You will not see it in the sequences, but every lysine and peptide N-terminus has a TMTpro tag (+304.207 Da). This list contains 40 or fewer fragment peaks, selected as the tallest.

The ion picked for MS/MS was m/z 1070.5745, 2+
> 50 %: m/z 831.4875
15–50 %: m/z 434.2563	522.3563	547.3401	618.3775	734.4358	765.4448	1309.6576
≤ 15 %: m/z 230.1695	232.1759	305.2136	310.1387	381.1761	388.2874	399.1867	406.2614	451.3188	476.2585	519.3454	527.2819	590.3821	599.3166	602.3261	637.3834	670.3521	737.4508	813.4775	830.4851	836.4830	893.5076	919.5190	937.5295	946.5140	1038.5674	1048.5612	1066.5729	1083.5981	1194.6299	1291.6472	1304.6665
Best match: ELAFATEQDPPDAK (high, 99%)
Modified residues: only the fixed ones | Molecular formula: C83[13C]14H152N18[15N]4O31 | Theoretical neutral mass: 2139.1345 Da | Precursor error: -0.0 ppm | Matched intensity: 92% | Measured neutral mass: 2139.134 Da | Order not shown by the fragments: none
Matched peaks: [(831.4875, "y5"), (618.3775, "b3"), (434.2563, "b1"), (522.3563, "y2"), (547.3401, "b2"), (1309.6576, "b9"), (765.4448, "b4"), (734.4358, "y4"), (451.3188, "y1"), (836.4830, "b5"), (305.2136, "cleaved tag"), (937.5295, "b6"), (637.3834, "y3"), (737.4508, "a4"), (406.2614, "a1"), (1066.5729, "b7"), (519.3454, "a2"), (813.4775, "y5-H2O"), (1194.6299, "b8"), (310.1387, "internal-DPP"), (590.3821, "a3"), (381.1761, "internal-PPDA"), (946.5140, "y6"), (1048.5612, "b7-H2O"), (919.5190, "b6-H2O"), (1291.6472, "b9-H2O"), (1304.6665, "y9")]

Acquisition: Organism(s): Mus musculus. Recorded for this sample: strain: C57BL/6J; genotype: wild type; mixed in run: ages 6, 15, 24 and 30 months. The proteins were cleaved with trypsin. Recorded on Orbitrap Fusion Lumos.